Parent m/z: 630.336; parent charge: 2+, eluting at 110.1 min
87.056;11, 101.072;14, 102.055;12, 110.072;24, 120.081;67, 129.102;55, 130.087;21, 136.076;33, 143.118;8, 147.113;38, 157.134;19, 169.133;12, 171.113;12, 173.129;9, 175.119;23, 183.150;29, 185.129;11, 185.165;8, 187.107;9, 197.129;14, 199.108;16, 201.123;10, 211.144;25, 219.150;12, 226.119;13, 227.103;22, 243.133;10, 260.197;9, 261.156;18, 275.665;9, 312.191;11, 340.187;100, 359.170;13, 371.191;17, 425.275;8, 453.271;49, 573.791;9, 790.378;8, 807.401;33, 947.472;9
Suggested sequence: [+26.0157]-IAEIPFNSTNK, 90%
PTMs: an acetaldehyde adduct on the N-terminus
Calculated monoisotopic mass: 1258.6558 Da
Share of listed intensity explained: 61%
Backbone bonds with an ion: 5 of 10
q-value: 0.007
Stretches of unproven order: I1-A2, P5-T9
Identified fragments:
m/z 87.056: imm(N)
m/z 102.055: imm(E)
m/z 120.081: imm(F)
m/z 129.102: y1-H2O
m/z 130.087: y1-NH3
m/z 147.113: y1
m/z 183.150: a2
m/z 211.144: b2
m/z 243.133: internal EI
m/z 261.156: y2
m/z 312.191: a3
m/z 340.187: b3
m/z 359.170: internal PFN
m/z 425.275: a4
m/z 453.271: b4
m/z 790.378: y7-NH3
m/z 807.401: y7

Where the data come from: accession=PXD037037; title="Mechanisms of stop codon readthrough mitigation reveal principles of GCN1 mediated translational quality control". The study's record names Caenorhabditis elegans and Homo sapiens. Cleavage enzyme: trypsin. Fragmentation by HCD; spectra measured on Q Exactive HF.